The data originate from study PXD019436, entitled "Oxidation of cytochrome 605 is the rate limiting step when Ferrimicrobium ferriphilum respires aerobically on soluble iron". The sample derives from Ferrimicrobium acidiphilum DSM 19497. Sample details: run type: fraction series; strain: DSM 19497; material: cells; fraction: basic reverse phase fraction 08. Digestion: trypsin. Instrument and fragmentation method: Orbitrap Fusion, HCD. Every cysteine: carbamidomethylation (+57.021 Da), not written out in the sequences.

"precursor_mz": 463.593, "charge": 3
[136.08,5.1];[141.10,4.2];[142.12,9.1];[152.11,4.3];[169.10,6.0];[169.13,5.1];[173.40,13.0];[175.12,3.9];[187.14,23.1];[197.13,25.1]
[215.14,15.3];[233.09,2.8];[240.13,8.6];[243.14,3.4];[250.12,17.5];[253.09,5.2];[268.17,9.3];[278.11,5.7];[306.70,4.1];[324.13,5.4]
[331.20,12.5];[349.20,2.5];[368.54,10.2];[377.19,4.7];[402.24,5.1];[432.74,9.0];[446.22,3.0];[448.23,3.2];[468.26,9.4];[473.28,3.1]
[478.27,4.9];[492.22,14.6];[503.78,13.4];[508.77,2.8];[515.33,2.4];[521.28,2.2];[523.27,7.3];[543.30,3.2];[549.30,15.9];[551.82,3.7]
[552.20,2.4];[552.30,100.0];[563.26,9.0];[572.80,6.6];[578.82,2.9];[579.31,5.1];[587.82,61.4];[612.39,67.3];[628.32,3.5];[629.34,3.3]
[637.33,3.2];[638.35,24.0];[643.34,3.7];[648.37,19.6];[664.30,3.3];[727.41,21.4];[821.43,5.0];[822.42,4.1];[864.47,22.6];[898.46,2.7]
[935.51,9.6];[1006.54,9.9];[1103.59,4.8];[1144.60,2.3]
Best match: LTAPAAHN[Deamidated]PLLNR (99%)
Modified residues: deamidation on N8 | Molecular formula: C61H101N19O18 | Theoretical neutral mass: 1387.7572 Da | Explained intensity: 71% | Taxon: Ferrimicrobium acidiphilum
Assigned peaks: 552.30 y10++, 612.39 y5, 587.82 y11++, 197.13 b2-H2O, 638.35 y12++, 187.14 a2, 864.47 y7, 727.41 y6, 215.14 b2, 492.22 int PAAHN[Deamidated], 503.78 y9++, 368.54 y10+++, 1006.54 y9, 935.51 y8, 468.26 y8++, 268.17 b3-H2O, 432.74 y7++, 240.13 int APA, 169.10 int AP, 324.13 int AHN[Deamidated], 253.09 int HN[Deamidated], 402.24 y3, 579.31 y11-NH3++, 1103.59 y10, 141.10 int AP-CO, 306.70 y5++, 175.12 y1, 629.34 y12-H2O++, 515.33 y4